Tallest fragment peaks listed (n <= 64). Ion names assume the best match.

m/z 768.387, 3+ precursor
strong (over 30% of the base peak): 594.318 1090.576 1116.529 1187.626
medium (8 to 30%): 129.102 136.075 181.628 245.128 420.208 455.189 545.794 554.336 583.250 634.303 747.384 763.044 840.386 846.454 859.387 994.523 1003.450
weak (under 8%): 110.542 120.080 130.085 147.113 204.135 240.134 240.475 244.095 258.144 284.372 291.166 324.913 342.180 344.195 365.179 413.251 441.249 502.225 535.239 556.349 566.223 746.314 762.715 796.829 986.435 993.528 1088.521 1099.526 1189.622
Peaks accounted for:
  594.32 y11²⁺
  1187.63 y11
  1090.58 y10
  1116.53 b10
  1003.45 b9
  136.08 imm. Y
  840.39 b8
  634.30 y6
  129.10 y1-H2O
  455.19 internal PGAND
  545.79 y10²⁺
  763.04 prec-NH3³⁺+i
  747.38 y7
  846.45 y8
  583.25 internal PGANDQ
  420.21 y4
  245.13 internal PF
  994.52 y9+i
  554.34 internal PPFVI
  993.53 y9
  762.72 prec-NH3³⁺
  344.20 internal PFV
  342.18 internal PPF
  535.24 y5
  502.23 b9²⁺
  441.25 internal PPFV
  240.13 b2-H2O
  556.35 internal PFVIV
  147.11 y1
  291.17 y3
  204.14 y2
  258.14 b2
  120.08 imm. F
  130.09 y1-NH3
Candidate: KEPGANDQYLPPFVIVDESGK, probability 0.99
Share of listed intensity explained: 85%
Bond coverage: 14 of 20
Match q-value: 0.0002
Protein: 2,3-bisphosphoglycerate-independent phosphoglycerate mutase 1 (PGM1, O04499)
Position in protein: 248-268
Taxon: Arabidopsis thaliana
Measured neutral mass: 2302.139 Da

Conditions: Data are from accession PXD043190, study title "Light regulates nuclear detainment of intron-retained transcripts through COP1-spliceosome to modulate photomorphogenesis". Biological source: Arabidopsis thaliana. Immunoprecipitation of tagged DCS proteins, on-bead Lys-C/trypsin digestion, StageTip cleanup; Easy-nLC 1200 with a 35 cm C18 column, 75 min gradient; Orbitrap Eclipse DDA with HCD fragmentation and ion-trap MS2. Conditions of this sample: genotype: DCS3 overexpression (HA tag); treatment: immunoprecipitation bait DCS3 (HA tag). The protease here was trypsin. Fragmentation by HCD.